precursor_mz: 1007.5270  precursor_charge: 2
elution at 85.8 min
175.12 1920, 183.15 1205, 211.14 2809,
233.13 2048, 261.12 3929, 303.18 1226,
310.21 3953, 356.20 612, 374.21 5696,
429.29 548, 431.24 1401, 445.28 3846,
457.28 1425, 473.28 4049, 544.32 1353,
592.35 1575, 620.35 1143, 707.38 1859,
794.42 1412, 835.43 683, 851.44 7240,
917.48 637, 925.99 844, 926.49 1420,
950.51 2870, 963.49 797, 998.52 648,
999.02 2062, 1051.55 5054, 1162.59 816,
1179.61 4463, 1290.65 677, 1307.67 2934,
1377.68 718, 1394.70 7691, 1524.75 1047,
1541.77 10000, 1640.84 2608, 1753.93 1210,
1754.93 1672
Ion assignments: y(1) = 175.12, y(2) = 303.18, y(3) = 431.24, y(4) = 544.32, y(6) = 794.42, y(7) = 851.44, y(8) = 950.51, y(9) = 1051.55, y(10) = 1179.61, y(12) = 1394.70, y(13) = 1541.77, y(14) = 1640.84, y(15) = 1753.93, y(16)^2 = 925.99, b(2) = 261.12, b(3) = 374.21, b(4) = 473.28, b(5) = 620.35, b(6) = 707.38, b(7) = 835.43, b(8) = 963.49, b(12) = 1307.67, y(10)-NH3 = 1162.59, y(12)-NH3 = 1377.68, y(13)-NH3 = 1524.75, y(16)-NH3^2 = 917.48, b(3)-H2O = 356.20, b(12)-NH3 = 1290.65, a(2) = 233.13, a(4) = 445.28, a(5) = 592.35, prec-H2O^2 = 998.52, prec-NH3^2 = 999.02, internal PL-CO = 183.15, internal PL = 211.14, internal PLV = 310.21, internal PLVF = 457.28, y(16)^2 M+1 = 926.49, y(15) M+1 = 1754.93
Top candidate: YPLVFSQQTVGSYLQQR - confident
Molecular formula: C92H140N24O27
Calculated monoisotopic mass: 2013.0320 Da
Precursor mass error: +3.7 ppm
Explained intensity: 99%
Precursor neutral mass: 2013.039 Da
Order not shown by the fragments: none

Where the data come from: The sample was prepared from Cricetulus griseus. Conditions of this sample: strain: CHO-K1GS (non-antibody producing); material: cell pellet; medium: CD FortiCHO with 4 mM L-glutamine; treatment: cycloheximide before harvest; dose: 100 µg/ml for 5 min; time: 96 h (exponential phase). Digestion protease: trypsin. MS instrument: Orbitrap Eclipse | fragmentation: HCD.